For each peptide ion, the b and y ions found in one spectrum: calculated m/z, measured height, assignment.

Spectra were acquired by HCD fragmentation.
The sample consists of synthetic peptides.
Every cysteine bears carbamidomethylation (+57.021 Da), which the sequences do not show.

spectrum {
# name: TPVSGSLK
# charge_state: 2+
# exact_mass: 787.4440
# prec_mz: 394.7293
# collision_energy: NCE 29
[147.1128 160] "y1"
[199.1077 180] "b2"
[260.1969 50] "y2"
[298.1761 50] "b3"
[344.2054 1000] "y7++"
[347.2289 30] "y3"
[404.2504 90] "y4"
[491.2824 640] "y5"
[529.2617 20] "b6"
[590.3508 520] "y6"
[687.4036 180] "y7"
}

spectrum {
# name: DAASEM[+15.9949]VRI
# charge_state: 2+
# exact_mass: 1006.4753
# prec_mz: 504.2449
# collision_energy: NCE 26
[132.1019 20] "y1"
[187.0713 840] "b2"
[258.1085 300] "b3"
[288.2030 130] "y2"
[332.1783 40] "y5++"
[345.1405 70] "b4"
[375.6944 140] "y6++"
[387.2714 90] "y3"
[411.2129 330] "y7++"
[438.6976 30] "b8++"
[446.7315 30] "y8++"
[474.1831 10] "b5"
[534.3068 180] "y4"
[621.2184 20] "b6"
[663.3494 330] "y5"
[750.3815 1000] "y6"
[821.4186 620] "y7"
[876.3880 20] "b8"
}

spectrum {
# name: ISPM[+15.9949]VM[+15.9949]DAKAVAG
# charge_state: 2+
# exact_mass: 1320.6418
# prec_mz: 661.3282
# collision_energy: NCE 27
[147.0764 30] "y2"
[201.1234 40] "b2"
[246.1448 10] "y3"
[445.2769 10] "y5"
[516.3140 20] "y6"
[538.7594 60] "b10++"
[544.2800 10] "b5"
[561.2701 1000] "y11++"
[588.2936 30] "b11++"
[604.7861 60] "y12++"
[623.8121 10] "b12++"
[778.3763 30] "y8"
[877.4448 30] "y9"
[1076.5115 10] "b10"
[1121.5330 30] "y11"
}

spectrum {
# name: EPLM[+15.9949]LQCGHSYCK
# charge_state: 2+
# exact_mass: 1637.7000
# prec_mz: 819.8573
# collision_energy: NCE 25
[147.1128 125] "y1"
[307.1435 500] "y2"
[470.2068 438] "y3"
[557.2388 688] "y4"
[600.3062 125] "b5"
[650.2676 438] "y10++"
[694.2977 125] "y5"
[706.8096 688] "y11++"
[751.3192 500] "y6"
[755.3360 1000] "y12++"
[911.3499 812] "y7"
[1039.4084 750] "y8"
[1082.4757 125] "b9"
[1152.4924 812] "y9"
[1169.5078 125] "b10"
[1299.5278 250] "y10"
}

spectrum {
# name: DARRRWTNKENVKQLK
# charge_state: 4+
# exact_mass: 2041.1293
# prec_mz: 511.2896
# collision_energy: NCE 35
[147.1128 1000] "y1"
[187.0713 222] "b2"
[260.1969 148] "y2"
[328.1910 37] "b5++"
[343.1725 37] "b3"
[365.2345 111] "y6++"
[388.2554 37] "y3"
[395.5514 185] "b9+++"
[429.7558 37] "y7++"
[438.5656 259] "b10+++"
[476.5799 148] "b11+++"
[509.6027 296] "b12+++"
[516.3504 185] "y4"
[528.7759 74] "b8++"
[552.3010 185] "b13+++"
[567.3287 74] "y13+++"
[592.8234 111] "b9++"
[594.9872 370] "b14+++"
[632.6819 481] "b15+++"
[657.3447 148] "b10++"
[714.3661 111] "b11++"
[827.9479 74] "b13++"
}

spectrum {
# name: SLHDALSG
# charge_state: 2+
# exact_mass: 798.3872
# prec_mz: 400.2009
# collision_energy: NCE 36
[163.0713 1000] "y2"
[201.1234 40] "b2"
[338.1823 230] "b3"
[453.2092 760] "b4"
[524.2463 1000] "b5"
[637.3304 100] "b6"
}

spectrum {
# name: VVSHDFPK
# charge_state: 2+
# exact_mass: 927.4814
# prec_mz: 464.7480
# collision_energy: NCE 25
[147.1128 40] "y1"
[199.1441 280] "b2"
[244.1656 90] "y2"
[286.1761 20] "b3"
[322.1635 40] "y5++"
[365.6796 390] "y6++"
[391.2340 120] "y3"
[415.2138 230] "y7++"
[506.2609 60] "y4"
[538.2620 80] "b5"
[643.3198 80] "y5"
[685.3304 90] "b6"
[730.3519 1000] "y6"
[782.3832 10] "b7"
[829.4203 110] "y7"
}

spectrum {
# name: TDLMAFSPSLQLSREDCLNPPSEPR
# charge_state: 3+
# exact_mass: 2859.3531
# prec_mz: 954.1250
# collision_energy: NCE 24
[175.1190 19] "y1"
[217.0819 148] "b2"
[272.1717 93] "y2"
[330.1660 500] "b3"
[341.6796 74] "y6++"
[461.2065 111] "b4"
[532.2435 241] "b5"
[585.2991 37] "y5"
[679.3120 111] "b6"
[682.3519 204] "y6"
[766.3440 93] "b7"
[778.8597 37] "y13++"
[796.3948 74] "y7"
[835.4017 56] "y14++"
[899.4310 56] "y15++"
[909.4789 37] "y8"
[999.4891 37] "y17++"
[1048.0155 852] "y18++"
[1069.5095 56] "y9"
[1090.0116 37] "b19++"
[1091.5315 889] "y19++"
[1165.0657 1000] "y20++"
[1200.5842 796] "y21++"
[1266.1045 315] "y22++"
[1313.5791 19] "y11"
[1322.6465 56] "y23++"
}